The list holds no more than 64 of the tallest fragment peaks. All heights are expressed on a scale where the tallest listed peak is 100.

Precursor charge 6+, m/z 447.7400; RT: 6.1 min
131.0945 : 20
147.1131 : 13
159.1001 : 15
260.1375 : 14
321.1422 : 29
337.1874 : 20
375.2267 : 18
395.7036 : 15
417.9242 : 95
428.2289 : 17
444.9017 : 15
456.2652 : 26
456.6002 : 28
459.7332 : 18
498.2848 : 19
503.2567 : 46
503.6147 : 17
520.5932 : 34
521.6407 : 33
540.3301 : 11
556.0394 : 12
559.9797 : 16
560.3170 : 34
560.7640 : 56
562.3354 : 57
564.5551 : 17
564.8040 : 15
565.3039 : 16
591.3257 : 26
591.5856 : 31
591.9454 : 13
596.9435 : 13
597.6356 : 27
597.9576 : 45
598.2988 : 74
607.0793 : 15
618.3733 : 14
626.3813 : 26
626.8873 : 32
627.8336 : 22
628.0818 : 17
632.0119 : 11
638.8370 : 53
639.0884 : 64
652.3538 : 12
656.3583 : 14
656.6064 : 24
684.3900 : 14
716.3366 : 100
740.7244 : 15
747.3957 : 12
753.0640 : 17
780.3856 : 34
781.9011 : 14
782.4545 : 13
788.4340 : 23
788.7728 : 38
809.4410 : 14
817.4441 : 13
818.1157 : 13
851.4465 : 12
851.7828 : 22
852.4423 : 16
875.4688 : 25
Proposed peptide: ESSRPVKPPKKDVPDSQQHPAPEK
Confidence: 95%
Modified residues: none; Elemental formula: C116H189N35O38; Monoisotopic mass: 2680.3933 Da; Backbone bonds with an ion: 13 of 23; Protein match: Bromodomain-containing protein 4 (BRD4, O60885); Protein positions: 323-346; Precursor neutral mass: 2680.396 Da
Peak annotations:
131.0945 : 20 "z1"
147.1131 : 13 "y1"
159.1001 : 15 "unknown"
260.1375 : 14 "z2"
321.1422 : 29 "c3"
337.1874 : 20 "c6(2+)"
375.2267 : 18 "c10(3+)"
395.7036 : 15 "z7(2+)"
417.9242 : 95 "c11(3+)"
428.2289 : 17 "z4"
444.9017 : 15 "unknown"
456.2652 : 26 "c12(3+)"
456.6002 : 28 "c12(3+) 13C"
459.7332 : 18 "z8(2+)"
498.2848 : 19 "c9(2+)"
503.2567 : 46 "unknown"
503.6147 : 17 "unknown"
520.5932 : 34 "z14(3+)"
521.6407 : 33 "c14(3+)"
540.3301 : 11 "unknown"
556.0394 : 12 "unknown"
559.9797 : 16 "c15(3+)"
560.3170 : 34 "unknown"
560.7640 : 56 "z10(2+)"
562.3354 : 57 "c10(2+)"
564.5551 : 17 "unknown"
564.8040 : 15 "unknown"
565.3039 : 16 "unknown"
591.3257 : 26 "unknown"
591.5856 : 31 "unknown"
591.9454 : 13 "unknown"
596.9435 : 13 "unknown"
597.6356 : 27 "unknown"
597.9576 : 45 "unknown"
598.2988 : 74 "unknown"
607.0793 : 15 "unknown"
618.3733 : 14 "unknown"
626.3813 : 26 "c11(2+)"
626.8873 : 32 "c11(2+) 13C"
627.8336 : 22 "unknown"
628.0818 : 17 "unknown"
632.0119 : 11 "unknown"
638.8370 : 53 "unknown"
639.0884 : 64 "unknown"
652.3538 : 12 "unknown"
656.3583 : 14 "unknown"
656.6064 : 24 "unknown"
684.3900 : 14 "unknown"
716.3366 : 100 "z13(2+)"
740.7244 : 15 "unknown"
747.3957 : 12 "unknown"
753.0640 : 17 "unknown"
780.3856 : 34 "z14(2+)"
781.9011 : 14 "unknown"
782.4545 : 13 "unknown"
788.4340 : 23 "unknown"
788.7728 : 38 "unknown"
809.4410 : 14 "unknown"
817.4441 : 13 "unknown"
818.1157 : 13 "unknown"
851.4465 : 12 "c23(3+)"
851.7828 : 22 "c23(3+) 13C"
852.4423 : 16 "unknown"
875.4688 : 25 "unknown"

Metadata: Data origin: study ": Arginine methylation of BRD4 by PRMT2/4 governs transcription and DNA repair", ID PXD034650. Taxon: Homo sapiens. Experimental condition: strain: HEK293T; material: Myc-BRD4 immunoprecipitate gel band; genotype: overexpression of Myc-BRD4. The digestion used trypsin. The spectra come from Orbitrap Fusion Lumos, and fragmentation was by ETD.